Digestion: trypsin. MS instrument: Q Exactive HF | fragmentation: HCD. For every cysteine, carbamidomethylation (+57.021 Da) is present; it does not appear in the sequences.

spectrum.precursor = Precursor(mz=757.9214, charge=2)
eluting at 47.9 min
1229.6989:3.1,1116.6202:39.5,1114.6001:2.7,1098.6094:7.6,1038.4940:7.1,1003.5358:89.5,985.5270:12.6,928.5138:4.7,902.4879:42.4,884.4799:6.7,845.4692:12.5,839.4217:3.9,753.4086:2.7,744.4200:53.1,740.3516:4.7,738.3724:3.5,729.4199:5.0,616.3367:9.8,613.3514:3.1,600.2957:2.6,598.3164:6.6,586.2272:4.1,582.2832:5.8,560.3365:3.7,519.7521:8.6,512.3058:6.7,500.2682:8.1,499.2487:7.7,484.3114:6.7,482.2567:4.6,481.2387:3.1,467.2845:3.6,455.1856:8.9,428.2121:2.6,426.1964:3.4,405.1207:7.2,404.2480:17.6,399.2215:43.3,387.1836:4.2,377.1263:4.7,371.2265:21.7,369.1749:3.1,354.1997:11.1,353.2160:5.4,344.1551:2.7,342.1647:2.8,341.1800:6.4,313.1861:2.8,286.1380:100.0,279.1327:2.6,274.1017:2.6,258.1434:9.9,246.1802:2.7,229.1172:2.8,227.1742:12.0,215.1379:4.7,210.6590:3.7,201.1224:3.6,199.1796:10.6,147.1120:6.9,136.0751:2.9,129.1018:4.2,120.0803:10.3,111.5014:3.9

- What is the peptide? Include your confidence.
  GDLLITGTPSGVSAVK (confidence 99%)

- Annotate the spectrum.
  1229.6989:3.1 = y13,1116.6202:39.5 = y12,1114.6001:2.7 = unassigned,1098.6094:7.6 = y12-H2O,1038.4940:7.1 = unassigned,1003.5358:89.5 = y11,985.5270:12.6 = y11-H2O,928.5138:4.7 = unassigned,902.4879:42.4 = y10,884.4799:6.7 = y10-H2O,845.4692:12.5 = y9,839.4217:3.9 = unassigned,753.4086:2.7 = b8-H2O,744.4200:53.1 = y8,740.3516:4.7 = unassigned,738.3724:3.5 = unassigned,729.4199:5.0 = unassigned,616.3367:9.8 = unassigned,613.3514:3.1 = b6,600.2957:2.6 = unassigned,598.3164:6.6 = unassigned,586.2272:4.1 = unassigned,582.2832:5.8 = unassigned,560.3365:3.7 = y6,519.7521:8.6 = unassigned,512.3058:6.7 = b5,500.2682:8.1 = unassigned,499.2487:7.7 = int PSGVSA,484.3114:6.7 = a5,482.2567:4.6 = unassigned,481.2387:3.1 = unassigned,467.2845:3.6 = unassigned,455.1856:8.9 = unassigned,428.2121:2.6 = int PSGVS,426.1964:3.4 = unassigned,405.1207:7.2 = unassigned,404.2480:17.6 = y4,399.2215:43.3 = b4,387.1836:4.2 = unassigned,377.1263:4.7 = unassigned,371.2265:21.7 = a4,369.1749:3.1 = unassigned,354.1997:11.1 = unassigned,353.2160:5.4 = unassigned,344.1551:2.7 = unassigned,342.1647:2.8 = unassigned,341.1800:6.4 = int PSGV,313.1861:2.8 = unassigned,286.1380:100.0 = b3,279.1327:2.6 = unassigned,274.1017:2.6 = unassigned,258.1434:9.9 = a3,246.1802:2.7 = y2,229.1172:2.8 = int DL,227.1742:12.0 = int LL,215.1379:4.7 = int IT,210.6590:3.7 = unassigned,201.1224:3.6 = int DL-CO,199.1796:10.6 = int LL-CO,147.1120:6.9 = y1,136.0751:2.9 = unassigned,129.1018:4.2 = y1-H2O,120.0803:10.3 = unassigned,111.5014:3.9 = unassigned

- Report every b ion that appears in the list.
  b3, b4, b5 and b6.

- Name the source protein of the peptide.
  Oxaloacetate tautomerase FAHD1, mitochondrial (LOC116303444, A0A6P8IP75, Actinia tenebrosa), residues 180 to 195.

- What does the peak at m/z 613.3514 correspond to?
  That peak, m/z 613.3514, is b6: the first 6 residues (GDLLIT), charge 1+.

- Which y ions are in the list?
  y1, y2, y4, y6, y8, y9, y10, y11, y12 and y13.